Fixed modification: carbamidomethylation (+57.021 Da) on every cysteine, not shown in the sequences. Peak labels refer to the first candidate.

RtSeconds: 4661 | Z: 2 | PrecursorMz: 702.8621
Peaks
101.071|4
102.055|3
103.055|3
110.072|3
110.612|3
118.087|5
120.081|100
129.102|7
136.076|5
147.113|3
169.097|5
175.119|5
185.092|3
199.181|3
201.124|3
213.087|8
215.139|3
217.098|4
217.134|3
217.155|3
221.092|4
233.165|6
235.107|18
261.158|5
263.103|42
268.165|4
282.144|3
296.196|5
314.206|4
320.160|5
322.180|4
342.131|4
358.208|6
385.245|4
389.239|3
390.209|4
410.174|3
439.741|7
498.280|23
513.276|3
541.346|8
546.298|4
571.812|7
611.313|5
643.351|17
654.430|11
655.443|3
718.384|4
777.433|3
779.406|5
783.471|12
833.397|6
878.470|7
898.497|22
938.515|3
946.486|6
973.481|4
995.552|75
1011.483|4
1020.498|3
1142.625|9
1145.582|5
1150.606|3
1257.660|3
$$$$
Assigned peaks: {"118.087": "y1", "217.155": "y2", "385.245": "y4", "541.346": "y5", "654.430": "y6", "783.471": "y7", "898.497": "y8", "995.552": "y9", "498.280": "y9++", "1142.625": "y10", "571.812": "y10++", "1257.660": "y11", "263.103": "b2", "410.174": "b3", "235.107": "a2", "169.097": "int PA", "185.092": "int PD-CO", "213.087": "int PD", "268.165": "int PAV", "342.131": "int PDE", "611.313": "int PDELR", "102.055": "E immonium", "120.081": "F immonium"}
Candidate: FDFPDELRPAVV 0.98
Modified residues: none; Molecular formula: C66H97N15O19; Calculated monoisotopic mass: 1403.7085 Da; Precursor error: +0.8 ppm; Intensity explained: 67%; Backbone bonds with an ion: 10 of 11; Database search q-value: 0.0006; Organism: Homo sapiens; Observed mass: 1403.710 Da; Residues whose order the peaks leave open: P9-A10

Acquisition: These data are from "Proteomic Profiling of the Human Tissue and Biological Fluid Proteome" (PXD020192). Species sampled: Homo sapiens. Sample conditions: material: medulla oblongata; clinical group: normal. The peptides come from proteins digested with trypsin. Fragmentation by HCD; spectra measured on Q Exactive HF.